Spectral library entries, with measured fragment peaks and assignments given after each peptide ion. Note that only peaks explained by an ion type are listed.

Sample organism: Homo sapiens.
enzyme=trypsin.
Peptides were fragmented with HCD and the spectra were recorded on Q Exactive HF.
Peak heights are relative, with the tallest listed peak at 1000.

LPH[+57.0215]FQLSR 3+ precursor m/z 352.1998
86.10, 1000 [imm. L/I]
110.07, 264 [imm. H]
112.09, 26 [imm. R-NH3]
120.08, 75 [imm. F]
158.09, 36 [y1-NH3]
175.12, 187 [y1]
203.12, 20 [b3++]
262.15, 45 [y2]
375.24, 41 [y3]
414.21, 59 [y6-NH3++]
422.72, 352 [y6++]
439.21, 24 [internal-PH[+57.0215]F]
462.24, 38 [y7-H2O++]
471.25, 362 [y7++]
503.30, 54 [y4]
650.36, 231 [y5]
844.44, 52 [y6]
Confidence in the match: very likely, 90%